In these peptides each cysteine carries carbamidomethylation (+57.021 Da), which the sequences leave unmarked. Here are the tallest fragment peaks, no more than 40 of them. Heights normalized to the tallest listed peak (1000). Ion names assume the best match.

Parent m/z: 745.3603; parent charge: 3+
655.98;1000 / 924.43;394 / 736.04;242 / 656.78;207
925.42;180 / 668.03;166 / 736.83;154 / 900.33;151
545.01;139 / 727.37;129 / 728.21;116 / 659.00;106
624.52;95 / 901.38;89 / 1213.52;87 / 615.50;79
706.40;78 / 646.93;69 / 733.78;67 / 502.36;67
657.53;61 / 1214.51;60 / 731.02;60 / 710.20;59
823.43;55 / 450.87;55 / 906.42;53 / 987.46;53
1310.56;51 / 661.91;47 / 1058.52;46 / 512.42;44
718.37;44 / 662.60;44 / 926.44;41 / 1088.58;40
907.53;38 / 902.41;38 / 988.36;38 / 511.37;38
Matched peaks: y(7)++ = 450.87, b(10)-H2O++ = 502.36, b(10)++ = 511.37, b(12)++ = 624.52, y(11)-H2O++ = 646.93, y(11)++ = 655.98, b(13)-H2O++ = 659.00, b(13)++ = 668.03, y(12)++ = 706.40, b(8) = 823.43, y(7) = 900.33, y(7) isotope = 901.38, b(9)-H2O = 906.42, b(9)-H2O isotope = 907.53, b(9) = 924.43, b(9) isotope = 925.42, y(8) = 987.46, y(8) isotope = 988.36, y(10) = 1213.52, y(10) isotope = 1214.51, y(11) = 1310.56
First choice: APLRGDVNTPPESPYSCAFR
Reliability: 90%
Mods: only the fixed ones
Formula: C97H148N28O31S
Calculated mass: 2233.0586 Da
Precursor error: +0.2 ppm
Explained intensity: 64%
Source protein: SRCR domain-containing protein (CHLRE_10g458800v5, A8I0W3)
Organism: Chlamydomonas reinhardtii
Termini: one end was not made by the enzyme

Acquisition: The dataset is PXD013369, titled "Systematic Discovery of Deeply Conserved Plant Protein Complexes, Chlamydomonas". The sample derives from Chlamydomonas reinhardtii. Experimental condition: run type: fraction series; strain: UTEX 2337 (cell wall-less); material: whole cells; extract: nuclear extract (CelLytic PN kit); method: size exclusion fractionation (BioSep-SEC-s4000), Orbitrap Fusion; fraction: 14. Proteolysis was carried out with trypsin. Fragment tolerance: 0.5 m/z.